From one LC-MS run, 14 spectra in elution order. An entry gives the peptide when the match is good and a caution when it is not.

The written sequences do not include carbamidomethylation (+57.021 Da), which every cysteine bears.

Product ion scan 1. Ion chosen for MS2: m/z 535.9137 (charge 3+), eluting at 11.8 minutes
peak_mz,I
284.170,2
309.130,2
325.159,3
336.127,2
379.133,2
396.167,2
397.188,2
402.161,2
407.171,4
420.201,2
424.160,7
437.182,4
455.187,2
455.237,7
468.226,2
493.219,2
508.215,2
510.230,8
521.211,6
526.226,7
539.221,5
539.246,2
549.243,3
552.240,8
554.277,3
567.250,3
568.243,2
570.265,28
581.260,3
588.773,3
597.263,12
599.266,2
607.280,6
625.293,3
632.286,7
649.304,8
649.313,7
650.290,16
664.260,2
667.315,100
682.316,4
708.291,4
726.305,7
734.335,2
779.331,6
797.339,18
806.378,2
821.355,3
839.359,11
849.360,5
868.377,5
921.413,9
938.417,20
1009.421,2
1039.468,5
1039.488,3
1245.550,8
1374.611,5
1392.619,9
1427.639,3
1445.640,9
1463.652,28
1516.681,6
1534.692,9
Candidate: AAAESHTVGDPN(deam)GNHK
Assignment confidence: firm
Fragment assignments: 284.170 y2 | 455.237 y4 | 570.265 y5 | 667.315 y6 | 839.359 y8 | 938.417 y9 | 1039.488 y10 | 588.773 y11 2+ | 632.286 y12 2+ | 1392.619 y13 | 1463.652 y14 | 1534.692 y15 | 567.250 b6 | 821.355 y8-H2O | 1245.550 y12-H2O | 1374.611 y13-H2O | 1445.640 y14-H2O | 1516.681 y15-H2O | 549.243 b6-H2O | 650.290 b7-H2O | 806.378 b9-H2O | 921.413 b10-H2O | 309.130 GNH internal | 424.160 N(deam)GNH internal | 455.187 ESHT internal | 521.211 PN(deam)GNH internal

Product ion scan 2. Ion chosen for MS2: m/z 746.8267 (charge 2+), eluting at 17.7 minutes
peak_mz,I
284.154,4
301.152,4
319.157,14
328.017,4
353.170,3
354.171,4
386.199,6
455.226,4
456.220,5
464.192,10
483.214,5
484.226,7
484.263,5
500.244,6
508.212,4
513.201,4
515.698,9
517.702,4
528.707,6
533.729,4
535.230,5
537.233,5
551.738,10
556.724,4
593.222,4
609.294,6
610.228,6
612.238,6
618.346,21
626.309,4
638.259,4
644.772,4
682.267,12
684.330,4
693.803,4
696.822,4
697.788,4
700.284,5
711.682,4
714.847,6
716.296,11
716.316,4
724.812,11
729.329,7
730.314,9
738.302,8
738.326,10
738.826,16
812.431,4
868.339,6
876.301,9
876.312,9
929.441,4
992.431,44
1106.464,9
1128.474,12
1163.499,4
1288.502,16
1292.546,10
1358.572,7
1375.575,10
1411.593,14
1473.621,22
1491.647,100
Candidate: VTGAGNPNVM(ox)ACER picked at isotope +1
Assignment confidence: tentative
Other candidates: VTGAGN(deam)PNVM(ox)ACER, speculative
The 1 Da shift has two readings: isotope or deamidation.
Fragment assignments for the leading candidate: 464.192 y3 | 535.230 y4 | 682.267 y5 | 992.431 y8 | 1106.464 y9 | 1163.499 y10 | 386.199 b5 | 500.244 b6 | 1375.575 y13-NH3 | 483.214 b6-NH3

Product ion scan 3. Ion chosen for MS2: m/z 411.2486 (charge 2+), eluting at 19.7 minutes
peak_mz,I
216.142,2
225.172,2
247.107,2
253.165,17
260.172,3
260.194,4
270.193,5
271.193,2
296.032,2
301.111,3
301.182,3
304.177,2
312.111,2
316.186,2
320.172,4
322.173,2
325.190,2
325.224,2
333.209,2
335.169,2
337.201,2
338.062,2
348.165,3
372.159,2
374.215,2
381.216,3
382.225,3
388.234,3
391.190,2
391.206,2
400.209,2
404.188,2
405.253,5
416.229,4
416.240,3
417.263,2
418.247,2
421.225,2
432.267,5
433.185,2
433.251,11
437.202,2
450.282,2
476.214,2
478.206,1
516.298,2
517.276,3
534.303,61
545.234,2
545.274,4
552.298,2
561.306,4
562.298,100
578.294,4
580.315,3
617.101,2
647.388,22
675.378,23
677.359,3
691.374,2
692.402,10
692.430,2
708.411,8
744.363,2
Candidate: IHS(-h2o)EILK
Assignment confidence: tentative
Other candidates: IHSE(-h2o)ILK, speculative
The doubt is over which residue is modified.
Fragment assignments for the leading candidate: 260.194 y2 | 708.411 y6 | 320.172 b3 | 562.298 b5 | 675.378 b6 | 691.374 y6-NH3 | 534.303 a5 | 647.388 a6

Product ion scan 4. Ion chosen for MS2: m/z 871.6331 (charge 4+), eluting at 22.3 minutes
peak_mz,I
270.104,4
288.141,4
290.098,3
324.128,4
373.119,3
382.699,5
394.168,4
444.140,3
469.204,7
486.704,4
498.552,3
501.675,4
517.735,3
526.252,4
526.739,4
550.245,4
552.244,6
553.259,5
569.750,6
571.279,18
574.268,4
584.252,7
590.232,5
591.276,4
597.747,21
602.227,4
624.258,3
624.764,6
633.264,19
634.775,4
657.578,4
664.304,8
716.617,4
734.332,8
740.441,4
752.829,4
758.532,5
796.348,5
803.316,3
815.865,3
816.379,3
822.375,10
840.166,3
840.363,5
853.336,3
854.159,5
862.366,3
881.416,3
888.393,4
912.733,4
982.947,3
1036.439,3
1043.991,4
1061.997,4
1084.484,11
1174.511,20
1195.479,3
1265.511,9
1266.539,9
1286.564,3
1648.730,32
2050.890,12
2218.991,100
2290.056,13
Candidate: ASEAPHASAPDCAPASSDIPQQDGGSTN(deam)GHGHDLK
Assignment confidence: tentative
Other candidates: ASEAPHASAPDCAPASSDIPQ(deam)QDGGSTNGHGHDLK, speculative; ASEAPHASAPDCAPASSDIPQQ(deam)DGGSTNGHGHDLK, speculative
The doubt is over which residue is modified.
Fragment assignments for the leading candidate: 1648.730 y16 | 550.245 y16 3+ | 881.416 y17 2+ | 2050.890 y20 | 2218.991 y22 | 2290.056 y23 | 664.304 b7 | 822.375 b9 | 517.735 b11 2+ | 597.747 b12 2+ | 1265.511 b13 | 633.264 b13 2+ | 553.259 y11-H2O 2+ | 815.865 y16-H2O 2+ | 270.104 b3-H2O | 624.258 b13-H2O 2+ | 290.098 SSD internal | 373.119 PDC internal | 469.204 PQQD internal

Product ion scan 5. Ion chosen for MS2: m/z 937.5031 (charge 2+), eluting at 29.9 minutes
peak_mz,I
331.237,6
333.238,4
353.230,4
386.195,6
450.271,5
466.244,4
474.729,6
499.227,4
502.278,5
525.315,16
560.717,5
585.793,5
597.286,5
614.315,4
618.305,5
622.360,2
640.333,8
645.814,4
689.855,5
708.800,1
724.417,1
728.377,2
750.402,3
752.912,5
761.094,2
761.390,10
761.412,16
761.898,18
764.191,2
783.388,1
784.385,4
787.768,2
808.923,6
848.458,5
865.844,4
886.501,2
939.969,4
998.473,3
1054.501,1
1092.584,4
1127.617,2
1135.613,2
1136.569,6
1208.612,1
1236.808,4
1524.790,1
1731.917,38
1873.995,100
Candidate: AAPIPTAQTHFVN(deam)GHALK
Assignment confidence: fair
Fragment assignments: 331.237 y3 | 525.315 y5 | 640.333 y6 | 761.390 y14 2+ | 1731.917 y16 | 450.271 b5 | 622.360 b7 | 750.402 b8 | 618.305 y11-NH3 2+ | 808.923 y15-H2O 2+ | 1873.995 prec | 499.227 HFVN(deam) internal

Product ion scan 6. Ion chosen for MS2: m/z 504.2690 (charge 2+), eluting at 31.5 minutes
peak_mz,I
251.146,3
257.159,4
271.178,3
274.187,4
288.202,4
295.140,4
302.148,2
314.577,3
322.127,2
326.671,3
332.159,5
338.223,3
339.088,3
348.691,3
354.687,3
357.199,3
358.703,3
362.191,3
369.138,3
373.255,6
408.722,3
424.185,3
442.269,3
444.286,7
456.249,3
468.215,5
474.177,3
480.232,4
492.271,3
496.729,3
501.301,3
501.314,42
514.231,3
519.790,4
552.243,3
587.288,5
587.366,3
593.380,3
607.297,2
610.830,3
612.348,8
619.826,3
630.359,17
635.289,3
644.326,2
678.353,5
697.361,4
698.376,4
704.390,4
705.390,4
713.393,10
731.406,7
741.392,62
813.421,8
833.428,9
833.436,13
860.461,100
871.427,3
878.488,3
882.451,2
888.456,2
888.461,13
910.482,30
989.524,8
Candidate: FFT(-h2o)EGAVVR
Assignment confidence: good
Fragment assignments: 274.187 y2 | 373.255 y3 | 444.286 y4 | 501.314 y5 | 630.359 y6 | 713.393 y7 | 357.199 y7 2+ | 860.461 y8 | 295.140 b2 | 635.289 b6 | 833.428 b8 | 257.159 y2-NH3 | 612.348 y6-H2O | 348.691 y7-NH3 2+

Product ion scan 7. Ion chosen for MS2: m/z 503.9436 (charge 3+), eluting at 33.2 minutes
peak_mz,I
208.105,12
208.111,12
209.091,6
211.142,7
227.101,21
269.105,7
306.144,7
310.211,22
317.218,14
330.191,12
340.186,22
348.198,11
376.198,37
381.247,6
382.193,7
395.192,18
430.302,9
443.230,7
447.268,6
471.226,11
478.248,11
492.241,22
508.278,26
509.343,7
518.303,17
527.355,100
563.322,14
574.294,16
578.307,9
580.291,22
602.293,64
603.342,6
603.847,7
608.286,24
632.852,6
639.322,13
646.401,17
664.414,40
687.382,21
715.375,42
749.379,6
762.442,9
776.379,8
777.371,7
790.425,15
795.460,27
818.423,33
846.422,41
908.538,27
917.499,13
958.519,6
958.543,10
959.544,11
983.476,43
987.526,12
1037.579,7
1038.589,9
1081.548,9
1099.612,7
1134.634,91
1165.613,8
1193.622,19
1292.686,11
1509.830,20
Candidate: unassigned

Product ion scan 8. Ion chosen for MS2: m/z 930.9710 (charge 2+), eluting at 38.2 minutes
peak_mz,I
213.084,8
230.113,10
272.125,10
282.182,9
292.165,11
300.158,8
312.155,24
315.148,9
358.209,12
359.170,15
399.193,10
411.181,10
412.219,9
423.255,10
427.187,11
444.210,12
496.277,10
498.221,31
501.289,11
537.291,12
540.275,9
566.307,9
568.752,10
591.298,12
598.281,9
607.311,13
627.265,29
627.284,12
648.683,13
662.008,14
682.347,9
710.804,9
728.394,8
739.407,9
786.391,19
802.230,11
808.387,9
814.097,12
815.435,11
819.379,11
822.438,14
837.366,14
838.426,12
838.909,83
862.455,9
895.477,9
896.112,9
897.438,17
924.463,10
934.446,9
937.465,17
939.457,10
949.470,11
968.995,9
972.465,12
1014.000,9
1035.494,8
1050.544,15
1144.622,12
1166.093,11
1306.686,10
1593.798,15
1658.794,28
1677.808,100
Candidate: AIPDVN(deam)AEIDGQDVIYK
Assignment confidence: good
Fragment assignments: 423.255 y3 | 822.438 y7 | 937.465 y8 | 1050.544 y9 | 838.909 y15 2+ | 282.182 b3 | 496.277 b5 | 682.347 b7 | 924.463 b9 | 292.165 y2-H2O | 1658.794 y15-H2O | 312.155 PDV internal | 498.221 PDVN(deam)A internal | 627.265 PDVN(deam)AE internal

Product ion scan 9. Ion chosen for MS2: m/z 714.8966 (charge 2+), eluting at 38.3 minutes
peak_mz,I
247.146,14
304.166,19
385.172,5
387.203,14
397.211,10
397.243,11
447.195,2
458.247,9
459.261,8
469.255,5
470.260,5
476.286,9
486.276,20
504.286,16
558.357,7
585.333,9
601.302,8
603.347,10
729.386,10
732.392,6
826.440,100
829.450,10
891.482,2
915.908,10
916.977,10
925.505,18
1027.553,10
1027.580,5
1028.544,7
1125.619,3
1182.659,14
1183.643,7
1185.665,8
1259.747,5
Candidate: VFGVTVPASELAT(-h2o)R
Assignment confidence: speculative
Other candidates: VFGVTVPAS(-h2o)ELATR, speculative; VFGVTVPASE(-h2o)LATR, speculative
The doubt is over which residue is modified.
Fragment assignments for the leading candidate: 729.386 y7 | 826.440 y8 | 925.505 y9 | 1125.619 y11 | 1182.659 y12 | 247.146 b2 | 304.166 b3 | 504.286 b5 | 603.347 b6 | 486.276 b5-H2O | 585.333 b6-H2O | 476.286 a5 | 385.172 PASE internal | 397.243 VTVP internal

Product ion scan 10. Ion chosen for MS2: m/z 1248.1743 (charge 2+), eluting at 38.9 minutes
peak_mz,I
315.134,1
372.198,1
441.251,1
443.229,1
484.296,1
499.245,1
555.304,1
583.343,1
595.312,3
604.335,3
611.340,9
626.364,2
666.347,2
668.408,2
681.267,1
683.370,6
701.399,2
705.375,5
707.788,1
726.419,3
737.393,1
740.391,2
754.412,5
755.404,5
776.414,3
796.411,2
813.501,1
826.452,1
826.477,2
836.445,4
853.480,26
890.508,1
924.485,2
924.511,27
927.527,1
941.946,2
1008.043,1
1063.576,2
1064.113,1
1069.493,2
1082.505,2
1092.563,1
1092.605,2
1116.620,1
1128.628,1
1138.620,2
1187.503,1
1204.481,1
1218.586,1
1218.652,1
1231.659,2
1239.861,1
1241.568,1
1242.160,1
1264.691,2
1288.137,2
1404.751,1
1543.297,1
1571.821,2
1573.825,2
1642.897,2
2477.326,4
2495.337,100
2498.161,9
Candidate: LEQLQAAVAPAATN(deam)GAVLATGETLGK
Assignment confidence: good
Fragment assignments: 604.335 y6 | 705.375 y7 | 776.414 y8 | 1116.620 y12 | 1231.659 y13 | 1571.821 y17 | 1642.897 y18 | 683.370 b6 | 754.412 b7 | 853.480 b8 | 924.511 b9 | 1092.605 b11 | 1264.691 b13 | 595.312 b5-NH3 | 666.347 b6-NH3 | 737.393 b7-NH3 | 836.445 b8-NH3 | 726.419 a7 | 2495.337 prec

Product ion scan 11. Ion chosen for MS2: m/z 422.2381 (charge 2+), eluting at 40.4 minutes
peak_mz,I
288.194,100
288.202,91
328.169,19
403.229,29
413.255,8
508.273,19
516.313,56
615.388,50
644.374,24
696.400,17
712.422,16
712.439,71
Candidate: MPVIDLR
Assignment confidence: good
Fragment assignments: 288.202 y2 | 403.229 y3 | 516.313 y4 | 615.388 y5 | 712.439 y6 | 328.169 b3

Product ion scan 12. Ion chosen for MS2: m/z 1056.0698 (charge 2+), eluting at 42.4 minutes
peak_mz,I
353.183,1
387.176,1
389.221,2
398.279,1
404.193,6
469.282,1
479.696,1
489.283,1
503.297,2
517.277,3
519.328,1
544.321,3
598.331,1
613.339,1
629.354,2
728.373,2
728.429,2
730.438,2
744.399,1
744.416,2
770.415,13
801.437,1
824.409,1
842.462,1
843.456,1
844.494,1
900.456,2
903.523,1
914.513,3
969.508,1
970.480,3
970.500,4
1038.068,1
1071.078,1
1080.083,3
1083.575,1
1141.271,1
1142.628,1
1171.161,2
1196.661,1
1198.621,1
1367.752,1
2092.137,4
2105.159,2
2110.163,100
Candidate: FQQLLNGLNIAQ(deam)PENAIAR
Assignment confidence: fair
Other candidates: FQQLLNGLN(deam)IAQPENAIAR, speculative
The doubt is over which residue is modified.
Fragment assignments for the leading candidate: 544.321 y5 | 770.415 y7 | 970.500 y9 | 1083.575 y10 | 1367.752 y13 | 404.193 b3 | 517.277 b4 | 744.399 b6 | 801.437 b7 | 914.513 b8 | 613.339 b5-NH3 | 489.283 a4

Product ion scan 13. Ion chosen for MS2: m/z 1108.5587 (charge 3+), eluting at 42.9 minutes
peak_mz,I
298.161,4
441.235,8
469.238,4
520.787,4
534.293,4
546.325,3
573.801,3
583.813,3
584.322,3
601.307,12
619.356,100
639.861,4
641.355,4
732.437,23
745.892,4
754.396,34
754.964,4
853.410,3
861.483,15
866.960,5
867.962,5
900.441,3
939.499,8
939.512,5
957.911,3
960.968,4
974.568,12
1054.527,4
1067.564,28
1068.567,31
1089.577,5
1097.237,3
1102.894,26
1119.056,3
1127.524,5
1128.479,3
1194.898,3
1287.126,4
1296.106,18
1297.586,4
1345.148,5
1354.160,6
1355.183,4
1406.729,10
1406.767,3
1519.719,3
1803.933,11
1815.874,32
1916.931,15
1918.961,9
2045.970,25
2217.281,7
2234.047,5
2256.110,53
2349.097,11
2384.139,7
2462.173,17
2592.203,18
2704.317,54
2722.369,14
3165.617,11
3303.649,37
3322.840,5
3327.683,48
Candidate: SAQSARPQLQPIETPQADDAEDLEIPSFLR picked at isotope +1
Assignment confidence: good
Fragment assignments: 619.356 y5 | 732.437 y6 | 861.483 y7 | 974.568 y8 | 1089.577 y9 | 1519.719 y13 | 1815.874 y16 | 1916.931 y17 | 2045.970 y18 | 2256.110 y20 | 2384.139 y21 | 2722.369 y24 | 601.307 b6 | 939.499 b9 | 1067.564 b10 | 534.293 b10 2+ | 1406.729 b13 | 754.396 b14 2+ | 866.960 b16 2+ | 1803.933 b17 | 1918.961 b18 | 2234.047 b21 | 2349.097 b22 | 2462.173 b23 | 1296.106 b24 2+ | 2704.317 b25 | 573.801 b11-H2O 2+ | 745.892 b14-NH3 2+ | 1287.126 b24-H2O 2+ | 441.235 PIET internal | 1068.567 b10 isotope

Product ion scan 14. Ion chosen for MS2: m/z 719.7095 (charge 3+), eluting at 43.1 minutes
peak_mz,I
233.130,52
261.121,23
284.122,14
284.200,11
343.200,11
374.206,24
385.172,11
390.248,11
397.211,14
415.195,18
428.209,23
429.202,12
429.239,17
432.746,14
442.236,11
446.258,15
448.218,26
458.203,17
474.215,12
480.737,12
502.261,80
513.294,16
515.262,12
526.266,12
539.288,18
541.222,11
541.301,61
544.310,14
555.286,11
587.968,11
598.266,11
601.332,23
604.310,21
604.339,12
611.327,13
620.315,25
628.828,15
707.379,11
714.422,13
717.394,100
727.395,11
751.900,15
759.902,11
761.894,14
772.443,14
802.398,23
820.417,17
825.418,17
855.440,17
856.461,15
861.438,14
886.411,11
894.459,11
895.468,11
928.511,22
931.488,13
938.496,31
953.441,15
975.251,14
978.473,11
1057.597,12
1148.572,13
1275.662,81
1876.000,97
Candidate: AVADALVSQGVSQN(deam)VLGVDWK
Assignment confidence: good
Fragment assignments: 448.218 y3 | 604.310 y5 | 717.394 y6 | 931.488 y8 | 428.209 b5 | 541.301 b6 | 727.395 b8 | 855.440 b9 | 856.461 y16-H2O 2+ | 894.459 b10-H2O | 895.468 b10-NH3 | 458.203 GVDW internal

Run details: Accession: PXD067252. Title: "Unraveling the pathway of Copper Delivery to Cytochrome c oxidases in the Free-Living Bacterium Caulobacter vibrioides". This one is from Caulobacter vibrioides NA1000. Sample conditions: strain: NA1000; material: whole cells. The digestion used trypsin. What were the spectra measured on? timsTOF Pro.